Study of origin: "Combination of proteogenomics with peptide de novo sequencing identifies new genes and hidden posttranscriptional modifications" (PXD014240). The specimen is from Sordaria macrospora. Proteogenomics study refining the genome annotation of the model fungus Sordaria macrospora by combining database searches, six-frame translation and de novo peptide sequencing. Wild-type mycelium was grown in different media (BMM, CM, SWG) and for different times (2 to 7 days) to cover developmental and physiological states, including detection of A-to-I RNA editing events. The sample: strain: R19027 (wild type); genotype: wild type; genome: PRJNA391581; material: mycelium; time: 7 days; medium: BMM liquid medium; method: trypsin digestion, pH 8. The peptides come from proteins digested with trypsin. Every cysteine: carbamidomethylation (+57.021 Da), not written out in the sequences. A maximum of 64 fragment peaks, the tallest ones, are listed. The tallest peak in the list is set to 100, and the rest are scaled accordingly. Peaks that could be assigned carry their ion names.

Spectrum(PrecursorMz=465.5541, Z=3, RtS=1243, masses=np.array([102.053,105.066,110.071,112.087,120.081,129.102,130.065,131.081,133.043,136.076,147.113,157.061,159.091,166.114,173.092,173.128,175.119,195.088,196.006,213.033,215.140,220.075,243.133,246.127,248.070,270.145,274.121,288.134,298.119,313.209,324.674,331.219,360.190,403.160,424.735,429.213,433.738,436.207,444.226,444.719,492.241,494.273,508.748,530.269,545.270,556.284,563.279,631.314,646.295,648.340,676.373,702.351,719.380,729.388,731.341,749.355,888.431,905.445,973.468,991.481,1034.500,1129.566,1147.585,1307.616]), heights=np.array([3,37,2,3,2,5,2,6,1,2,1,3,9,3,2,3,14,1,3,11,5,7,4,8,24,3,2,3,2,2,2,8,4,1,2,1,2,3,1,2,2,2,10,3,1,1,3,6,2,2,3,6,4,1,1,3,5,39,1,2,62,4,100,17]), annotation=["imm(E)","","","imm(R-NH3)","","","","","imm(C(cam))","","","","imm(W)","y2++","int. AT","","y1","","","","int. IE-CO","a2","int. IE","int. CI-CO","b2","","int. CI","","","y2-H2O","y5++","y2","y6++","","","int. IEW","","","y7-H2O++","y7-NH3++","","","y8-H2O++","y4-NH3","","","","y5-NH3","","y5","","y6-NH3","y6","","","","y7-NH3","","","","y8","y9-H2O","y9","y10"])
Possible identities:
#1 SCIEWATSERR [99%]
Formula: C57H91N19O20S | Error: -0.3 ppm | Share of listed intensity explained: 67% | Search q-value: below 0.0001 | Protein match: PCI domain-containing protein (SMACR_02340, A0A8S8ZYV4) | Residues: 113-123 | Residues whose order the peaks leave open: E4-W5, T7-E9